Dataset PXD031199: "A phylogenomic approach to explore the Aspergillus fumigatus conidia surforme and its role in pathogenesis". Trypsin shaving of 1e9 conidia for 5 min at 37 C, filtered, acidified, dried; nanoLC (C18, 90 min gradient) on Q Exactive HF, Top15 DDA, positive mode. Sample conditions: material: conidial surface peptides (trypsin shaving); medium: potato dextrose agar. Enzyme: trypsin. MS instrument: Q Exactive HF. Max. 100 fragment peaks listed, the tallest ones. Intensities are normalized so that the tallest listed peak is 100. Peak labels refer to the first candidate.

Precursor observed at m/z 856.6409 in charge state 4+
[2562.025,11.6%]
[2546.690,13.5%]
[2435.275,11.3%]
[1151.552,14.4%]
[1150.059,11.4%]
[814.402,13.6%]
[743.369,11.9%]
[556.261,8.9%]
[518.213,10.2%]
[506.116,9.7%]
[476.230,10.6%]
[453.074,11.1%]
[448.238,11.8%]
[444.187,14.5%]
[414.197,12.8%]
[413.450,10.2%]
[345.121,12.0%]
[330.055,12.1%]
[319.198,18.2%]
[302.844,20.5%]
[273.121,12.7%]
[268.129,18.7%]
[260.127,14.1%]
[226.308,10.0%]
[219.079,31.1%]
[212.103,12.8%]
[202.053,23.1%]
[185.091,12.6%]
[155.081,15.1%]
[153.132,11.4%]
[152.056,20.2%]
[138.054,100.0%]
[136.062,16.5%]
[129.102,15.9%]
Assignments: y1-H2O (129.102) | b2-CH4SO (155.081) | b3-CH4SO (212.103) | b2 (219.079) | int(TGN) (273.121) | y3 (319.198) | b4-H2O (345.121) | int(PSTQ) (414.197) | b5-H2O (444.187) | y4 (448.238) | y9++ (476.230) | y7 (743.369) | y8 (814.402) | y11 (1151.552)
ID: AM(ox)GSVTGNPSTQAEGESTHTQGKAEHAASHETAK, toss-up
Neutral mass: 3422.534 Da